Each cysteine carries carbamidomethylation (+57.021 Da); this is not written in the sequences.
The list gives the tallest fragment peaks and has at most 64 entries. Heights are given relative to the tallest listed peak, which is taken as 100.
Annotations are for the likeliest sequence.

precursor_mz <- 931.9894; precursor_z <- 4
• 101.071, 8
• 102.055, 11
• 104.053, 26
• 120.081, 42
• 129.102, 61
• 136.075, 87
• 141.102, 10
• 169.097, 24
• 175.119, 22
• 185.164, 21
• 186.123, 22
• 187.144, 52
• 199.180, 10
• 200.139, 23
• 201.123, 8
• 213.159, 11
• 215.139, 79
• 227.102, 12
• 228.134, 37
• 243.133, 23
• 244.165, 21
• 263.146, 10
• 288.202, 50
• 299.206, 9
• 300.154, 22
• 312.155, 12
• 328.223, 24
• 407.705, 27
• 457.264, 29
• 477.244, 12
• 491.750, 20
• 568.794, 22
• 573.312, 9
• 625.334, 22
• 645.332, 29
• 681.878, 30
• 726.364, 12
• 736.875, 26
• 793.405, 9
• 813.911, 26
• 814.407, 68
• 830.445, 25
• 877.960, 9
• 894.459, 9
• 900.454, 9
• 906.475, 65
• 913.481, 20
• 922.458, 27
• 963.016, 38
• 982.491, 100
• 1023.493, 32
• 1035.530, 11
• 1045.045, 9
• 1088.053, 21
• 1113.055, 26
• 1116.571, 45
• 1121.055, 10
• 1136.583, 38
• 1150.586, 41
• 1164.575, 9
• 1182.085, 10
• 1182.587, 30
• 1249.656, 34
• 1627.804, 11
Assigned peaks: 175.119 y1; 288.202 y2; 814.407 y7; 407.705 y7(2+); 982.491 y9; 491.750 y9(2+); 1150.586 y11; 736.875 y14(2+); 813.911 y16(2+); 877.960 y17(2+); 906.475 y18(2+); 963.016 y19(2+); 1088.053 y21(2+); 1116.571 y22(2+); 1182.085 y23(2+); 215.139 b2; 328.223 b3; 457.264 b4; 726.364 b7; 894.459 b9; 1023.493 b10; 1136.583 b11; 1249.656 b12; 1035.530 y10-H2O; 187.144 a2; 141.102 internal PA-CO; 169.097 internal PA; 186.123 internal GK; 227.102 internal PE; 243.133 internal LE; 299.206 internal LGK; 300.154 internal LEG; 477.244 internal PGPPQ; 101.071 imm(Q); 102.055 imm(E); 104.053 imm(M); 136.075 imm(Y)
Sequence: TLLEGPDPAELLLMGSYLGKPGPPQPAPAPEGQDLR 0.99
Chemical formula: C167H266N42O52S; Calculated mass: 3723.9182 Da; Share of listed intensity explained: 68%; Species: Homo sapiens; Measured neutral mass: 3723.928 Da

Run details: The sample analysed here came from Homo sapiens. Experimental condition: method: strong cation exchange fractionation; extract: strong cation exchange peptide fraction; fraction: SCX fraction 5. Digestion of the proteins employed trypsin. Precursor fragmentation: HCD.